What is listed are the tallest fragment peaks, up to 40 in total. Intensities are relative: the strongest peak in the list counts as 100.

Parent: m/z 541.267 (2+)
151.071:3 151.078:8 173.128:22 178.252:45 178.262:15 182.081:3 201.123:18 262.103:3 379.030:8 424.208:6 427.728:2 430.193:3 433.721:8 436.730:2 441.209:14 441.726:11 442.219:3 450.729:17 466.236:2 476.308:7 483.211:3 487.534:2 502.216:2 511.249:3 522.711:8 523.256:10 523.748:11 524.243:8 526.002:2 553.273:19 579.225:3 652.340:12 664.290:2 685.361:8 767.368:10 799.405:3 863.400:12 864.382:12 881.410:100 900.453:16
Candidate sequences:
  TVNDVRNTY (firm)
Explained intensity: 64%
Cleavages seen: 7 of 8
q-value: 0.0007
Precursor neutral mass: 1080.519 Da
Order not shown by the fragments: T1-V2
Peak annotations:
m/z 173.128: a2
m/z 182.081: y1
m/z 201.123: b2
m/z 430.193: b4
m/z 441.209: y7^2
m/z 441.726: b8-H2O^2
m/z 442.219: b8-NH3^2
m/z 450.729: b8^2
m/z 511.249: b5-H2O
m/z 553.273: y4
m/z 652.340: y5
m/z 685.361: b6
m/z 767.368: y6
m/z 799.405: b7
m/z 863.400: y7-H2O
m/z 864.382: y7-NH3
m/z 881.410: y7
m/z 900.453: b8

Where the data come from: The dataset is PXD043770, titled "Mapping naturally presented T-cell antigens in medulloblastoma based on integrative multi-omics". The sample was obtained from Homo sapiens. The sample: material: brain tumor tissue; clinical group: medulloblastoma; extract: HLA class I immunoprecipitation (W6/32). Undigested sample; no protease applied. MS2 spectra: CID, acquired on Orbitrap Fusion Lumos.